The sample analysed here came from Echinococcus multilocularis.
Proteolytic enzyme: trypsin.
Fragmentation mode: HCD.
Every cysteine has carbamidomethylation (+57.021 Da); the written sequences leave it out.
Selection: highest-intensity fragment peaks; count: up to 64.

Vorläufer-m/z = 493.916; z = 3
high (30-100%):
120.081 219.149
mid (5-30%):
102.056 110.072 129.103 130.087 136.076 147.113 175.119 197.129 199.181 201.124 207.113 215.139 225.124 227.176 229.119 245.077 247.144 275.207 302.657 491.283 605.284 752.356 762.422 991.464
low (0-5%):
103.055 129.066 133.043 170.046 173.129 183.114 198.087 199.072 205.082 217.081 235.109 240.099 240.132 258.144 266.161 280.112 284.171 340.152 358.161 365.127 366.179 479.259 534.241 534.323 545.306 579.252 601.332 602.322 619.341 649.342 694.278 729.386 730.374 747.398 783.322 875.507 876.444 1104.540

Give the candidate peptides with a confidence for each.
FVELDEQQSEKK
Est. probability: 0.99

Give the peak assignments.
102.06 = imm E, 120.08 = imm F, 129.10 = y(1)-18, 130.09 = y(1)-17, 147.11 = y(1), 199.07 = int. SE-18, 201.12 = int. VE-28, 217.08 = int. SE, 219.15 = a(2), 229.12 = int. VE, 240.13 = int. EK-18, 245.08 = int. DE, 247.14 = b(2), 258.14 = int. EK, 275.21 = y(2), 340.15 = int. ELD-18, 358.16 = int. ELD, 491.28 = y(4), 601.33 = y(5)-18, 602.32 = y(5)-17, 619.34 = y(5), 729.39 = y(6)-18, 730.37 = y(6)-17, 747.40 = y(6), 876.44 = y(7), 991.46 = y(8), 1104.54 = y(9)

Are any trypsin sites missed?
1, after K11.

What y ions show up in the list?
y1, y2, y4, y5, y6, y7, y8 and y9.

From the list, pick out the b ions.
b2.